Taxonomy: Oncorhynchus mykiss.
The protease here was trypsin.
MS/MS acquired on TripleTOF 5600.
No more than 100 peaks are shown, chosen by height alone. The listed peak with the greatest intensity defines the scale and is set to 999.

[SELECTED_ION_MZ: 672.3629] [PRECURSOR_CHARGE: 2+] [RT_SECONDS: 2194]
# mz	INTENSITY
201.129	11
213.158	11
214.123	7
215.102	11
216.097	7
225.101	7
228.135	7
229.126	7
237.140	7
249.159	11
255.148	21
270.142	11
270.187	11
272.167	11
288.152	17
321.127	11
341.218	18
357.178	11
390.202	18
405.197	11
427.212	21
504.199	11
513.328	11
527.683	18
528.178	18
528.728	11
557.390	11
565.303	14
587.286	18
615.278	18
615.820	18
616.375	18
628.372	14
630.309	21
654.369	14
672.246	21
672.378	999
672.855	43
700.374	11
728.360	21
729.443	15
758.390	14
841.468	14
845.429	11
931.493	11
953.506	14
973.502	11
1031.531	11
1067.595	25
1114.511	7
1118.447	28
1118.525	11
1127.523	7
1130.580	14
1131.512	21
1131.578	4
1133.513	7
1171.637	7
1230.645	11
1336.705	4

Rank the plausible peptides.
IYNSHIIINEK (0.90)

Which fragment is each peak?
249.16 a2, 341.22 internal IIN, 357.18 internal INE, 390.20 y3, 615.28 b5, 615.82 y10++, 616.38 y5, 700.37 a6, 728.36 b6, 729.44 y6, 841.47 b7, 1067.60 y9, 1230.65 y10

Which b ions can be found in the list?
b5, b6 and b7.